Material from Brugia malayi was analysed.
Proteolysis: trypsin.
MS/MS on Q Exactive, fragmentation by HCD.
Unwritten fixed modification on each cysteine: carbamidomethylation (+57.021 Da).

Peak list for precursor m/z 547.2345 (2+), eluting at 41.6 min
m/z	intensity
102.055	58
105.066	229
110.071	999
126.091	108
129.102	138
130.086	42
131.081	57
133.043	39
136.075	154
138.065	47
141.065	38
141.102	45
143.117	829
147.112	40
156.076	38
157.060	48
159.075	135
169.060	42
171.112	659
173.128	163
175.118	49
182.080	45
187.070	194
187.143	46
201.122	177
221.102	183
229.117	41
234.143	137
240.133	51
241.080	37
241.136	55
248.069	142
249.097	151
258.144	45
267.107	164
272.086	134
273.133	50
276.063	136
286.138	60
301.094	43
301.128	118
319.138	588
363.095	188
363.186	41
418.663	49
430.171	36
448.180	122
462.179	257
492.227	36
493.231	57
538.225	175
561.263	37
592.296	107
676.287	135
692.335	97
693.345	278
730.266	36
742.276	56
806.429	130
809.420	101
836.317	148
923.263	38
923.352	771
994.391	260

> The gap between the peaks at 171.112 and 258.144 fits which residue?
The two peaks differ by 87.032; this matches serine (S), residue mass 87.032.

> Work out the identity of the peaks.
mz,ion
110.071,Imm-H
143.117,a2
923.352,y7
171.112,b2
319.138,y2
994.391,y8
462.179,y7++
363.095,internal SCD
201.122,internal DI-CO
538.225,p-H2O++
267.107,internal EH
136.075,Imm-Y
249.097,internal EH-H2O
836.317,y6
248.069,internal SC
276.063,internal CD
676.287,y5
159.075,internal AS
448.180,y3
301.128,y2-H2O
102.055,Imm-E
131.081,internal AS-CO
240.133,b3-H2O
418.663,y6++
258.144,b3
182.080,y1
229.117,internal DI
133.043,Imm-C(cam)
141.065,internal AS-H2O
561.263,y4
430.171,y3-H2O

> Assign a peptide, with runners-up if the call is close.
1. VASCDIEHY - 99%

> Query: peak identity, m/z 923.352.
The peak at m/z 923.352 is y7: the last 7 residues (SCDIEHY), charge 1+.

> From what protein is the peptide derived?
Bm3307 (bma-unc-54.1, A0A0H5S2M8), residues 240 to 248; number of other genes with the same peptide: 3.

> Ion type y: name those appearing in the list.
y1, y2, y3, y4, y5, y6, y7 and y8.

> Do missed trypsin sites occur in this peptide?
No, none.